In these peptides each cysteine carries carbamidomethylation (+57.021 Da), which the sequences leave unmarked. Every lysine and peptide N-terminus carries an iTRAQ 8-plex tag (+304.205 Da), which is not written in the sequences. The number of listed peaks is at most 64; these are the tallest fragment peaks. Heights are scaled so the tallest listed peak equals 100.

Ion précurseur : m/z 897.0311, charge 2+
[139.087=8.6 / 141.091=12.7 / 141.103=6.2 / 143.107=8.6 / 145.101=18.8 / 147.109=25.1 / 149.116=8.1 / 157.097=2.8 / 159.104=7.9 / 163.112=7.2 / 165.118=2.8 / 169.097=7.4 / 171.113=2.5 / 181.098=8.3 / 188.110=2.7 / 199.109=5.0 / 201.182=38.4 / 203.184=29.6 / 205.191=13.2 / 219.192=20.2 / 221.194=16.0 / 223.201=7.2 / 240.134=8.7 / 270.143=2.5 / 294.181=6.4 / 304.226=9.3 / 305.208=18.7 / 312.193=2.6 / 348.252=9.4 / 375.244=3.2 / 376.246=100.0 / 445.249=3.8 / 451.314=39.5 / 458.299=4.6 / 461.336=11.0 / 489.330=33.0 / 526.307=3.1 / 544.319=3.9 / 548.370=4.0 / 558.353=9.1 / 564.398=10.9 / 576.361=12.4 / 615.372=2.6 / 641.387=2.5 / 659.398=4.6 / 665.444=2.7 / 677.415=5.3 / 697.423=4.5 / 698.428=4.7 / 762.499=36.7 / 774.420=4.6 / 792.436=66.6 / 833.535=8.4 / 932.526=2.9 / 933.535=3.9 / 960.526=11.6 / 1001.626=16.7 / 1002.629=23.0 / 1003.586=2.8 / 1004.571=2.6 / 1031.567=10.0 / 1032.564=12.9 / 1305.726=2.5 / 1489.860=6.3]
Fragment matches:
451.314 → y1+ +K
564.398 → y2+ +L
665.444 → y3+ +T
762.499 → y4+ +P
833.535 → y5+ +A
1001.626 → y7+ +PA
376.246 → b1+ +A
489.330 → b2+ +L
576.361 → b3+ +S
677.415 → b4+ +T
792.436 → b5+ +D
960.526 → b7+ +PA
1031.567 → b8+ +A
558.353 → b3-H2O+
659.398 → b4-H2O+
774.420 → b5-H2O+
348.252 → a1+
461.336 → a2+
548.370 → a3+
932.526 → a7+
141.103 → internal PA-CO
169.097 → internal PA
171.113 → internal PT-CO
181.098 → internal PT-H2O
199.109 → internal PT
240.134 → internal PAA
270.143 → internal APT
305.208 → intact tag
Suggested sequence: ALSTDPAAPTLK (confident)
Calculated mass: 1792.0556 Da | Bond coverage: 10 of 11

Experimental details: In terms of species, the sample is from Capra hircus. Conditions of this sample: strain: Anhui white goat; material: ovary; itraq mix: prepubertal and pubertal ovaries. The digesting enzyme was trypsin. Instrument of acquisition: Q Exactive HF.